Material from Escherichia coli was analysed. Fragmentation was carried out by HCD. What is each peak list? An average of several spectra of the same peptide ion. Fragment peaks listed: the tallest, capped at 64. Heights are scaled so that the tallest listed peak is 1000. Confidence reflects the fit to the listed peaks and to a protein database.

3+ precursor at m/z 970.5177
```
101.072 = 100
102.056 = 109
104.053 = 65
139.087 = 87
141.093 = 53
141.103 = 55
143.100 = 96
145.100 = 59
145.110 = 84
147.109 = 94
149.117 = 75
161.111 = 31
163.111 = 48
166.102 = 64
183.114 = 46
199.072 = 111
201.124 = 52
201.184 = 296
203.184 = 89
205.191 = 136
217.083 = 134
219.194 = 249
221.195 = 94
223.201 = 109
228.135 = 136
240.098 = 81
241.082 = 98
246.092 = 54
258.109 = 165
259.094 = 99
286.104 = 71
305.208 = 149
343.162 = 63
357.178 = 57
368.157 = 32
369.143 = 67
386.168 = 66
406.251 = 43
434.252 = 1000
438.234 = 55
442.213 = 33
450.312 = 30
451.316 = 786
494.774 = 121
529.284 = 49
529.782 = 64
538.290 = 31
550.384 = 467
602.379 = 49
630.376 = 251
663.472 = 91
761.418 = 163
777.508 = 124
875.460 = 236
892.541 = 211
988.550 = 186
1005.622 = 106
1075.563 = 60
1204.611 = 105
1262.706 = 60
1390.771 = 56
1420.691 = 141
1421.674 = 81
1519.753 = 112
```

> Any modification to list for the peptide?
Yes, modified as follows: an iTRAQ 8-plex tag on the N-terminus and an iTRAQ 8-plex tag on K20.

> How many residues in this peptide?
It has 20 residues.

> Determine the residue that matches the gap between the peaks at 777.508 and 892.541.
A gap of 115.033 fits aspartate (D), residue mass 115.027.

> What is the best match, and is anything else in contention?
[+304.2054]-EPVMNLSESEVQEQLDNLVK[+304.2054]
Confidence in the match: 0.99
Close rivals: none close

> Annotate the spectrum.
101.07 Q immonium, 102.06 E immonium, 104.05 M immonium, 183.11 int LS-H2O, 199.07 int SE-H2O, 201.12 int LS, 217.08 int SE, 228.14 int NL, 240.10 int QE-H2O, 246.09 int MN, 258.11 int QE, 305.21 intact tag, 343.16 int LDN, 357.18 int EVQ, 368.16 int QEQ-H2O, 386.17 int QEQ, 406.25 a1+, 434.25 b1+, 442.21 int PVMN, 451.32 y1+, 550.38 y2+, 602.38 a3+, 630.38 b3+, 663.47 y3+, 761.42 b4+, 777.51 y4+, 875.46 b5+, 892.54 y5+, 988.55 b6+, 1005.62 y6+, 1075.56 b7+, 1204.61 b8+, 1262.71 y8+, 1390.77 y9+, 1420.69 b10+, 1421.67 b10+ M+1, 1519.75 b11+

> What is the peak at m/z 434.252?
The peak at m/z 434.252 is b1+: the first residue (E), charge 1+.